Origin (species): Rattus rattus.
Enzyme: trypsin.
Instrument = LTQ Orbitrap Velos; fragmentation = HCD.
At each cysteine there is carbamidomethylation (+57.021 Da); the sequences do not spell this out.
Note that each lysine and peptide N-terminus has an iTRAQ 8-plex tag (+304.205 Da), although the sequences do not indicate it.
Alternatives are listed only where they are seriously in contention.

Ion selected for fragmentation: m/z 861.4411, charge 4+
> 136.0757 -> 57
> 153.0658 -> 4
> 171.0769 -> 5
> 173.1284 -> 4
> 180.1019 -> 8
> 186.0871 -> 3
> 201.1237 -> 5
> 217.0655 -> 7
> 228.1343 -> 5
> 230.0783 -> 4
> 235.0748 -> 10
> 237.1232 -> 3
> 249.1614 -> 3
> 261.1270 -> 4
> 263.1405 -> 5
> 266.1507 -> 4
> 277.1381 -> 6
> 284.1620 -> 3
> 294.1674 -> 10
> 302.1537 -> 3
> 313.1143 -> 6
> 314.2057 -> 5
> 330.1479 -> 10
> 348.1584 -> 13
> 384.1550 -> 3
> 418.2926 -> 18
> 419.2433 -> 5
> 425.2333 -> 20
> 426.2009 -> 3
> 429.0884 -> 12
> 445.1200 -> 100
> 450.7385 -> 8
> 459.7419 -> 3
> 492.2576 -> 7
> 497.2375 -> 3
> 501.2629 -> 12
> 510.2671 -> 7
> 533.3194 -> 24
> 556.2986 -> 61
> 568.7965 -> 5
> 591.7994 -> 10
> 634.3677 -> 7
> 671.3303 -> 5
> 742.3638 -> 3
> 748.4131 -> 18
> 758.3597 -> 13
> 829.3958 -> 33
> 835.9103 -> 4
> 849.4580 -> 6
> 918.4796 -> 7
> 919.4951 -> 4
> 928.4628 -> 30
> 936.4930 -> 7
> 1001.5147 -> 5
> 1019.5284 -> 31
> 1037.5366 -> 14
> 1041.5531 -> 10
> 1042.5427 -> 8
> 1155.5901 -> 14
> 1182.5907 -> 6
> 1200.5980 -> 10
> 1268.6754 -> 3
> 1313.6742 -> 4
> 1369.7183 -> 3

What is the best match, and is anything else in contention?
LDTNTSTYLM[+15.9949]SLLANDTLNIVASDHRPF (confidence 0.99)

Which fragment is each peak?
136.0757 = Y immonium, 173.1284 = internal-SL-28, 186.0871 = internal-AN, 201.1237 = internal-SL, 217.0655 = internal-M[+15.9949]S-18, 228.1343 = internal-LN, 230.0783 = internal-ND, 235.0748 = internal-M[+15.9949]S, 261.1270 = internal-LM[+15.9949], 263.1405 = y2, 277.1381 = y7^3+, 294.1674 = internal-HR, 314.2057 = internal-SLL, 330.1479 = internal-LM[+15.9949]S-18, 348.1584 = internal-LM[+15.9949]S, 418.2926 = b1, 419.2433 = y3, 533.3194 = b2, 556.2986 = y4, 634.3677 = b3, 671.3303 = y5, 748.4131 = b4, 758.3597 = y6, 829.3958 = y7, 849.4580 = b5, 918.4796 = b6-18, 919.4951 = b6-18 iso1, 928.4628 = y8, 936.4930 = b6, 1019.5284 = b7-18, 1037.5366 = b7, 1041.5531 = y9, 1042.5427 = y9 iso1, 1155.5901 = y10, 1182.5907 = b8-18, 1200.5980 = b8, 1268.6754 = y11, 1313.6742 = b9, 1369.7183 = y12

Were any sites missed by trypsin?
The peptide contains none.

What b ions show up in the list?
b1, b2, b3, b4, b5, b6, b7, b8 and b9.

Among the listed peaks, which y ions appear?
y2, y3, y4, y5, y6, y7, y8, y9, y10, y11 and y12.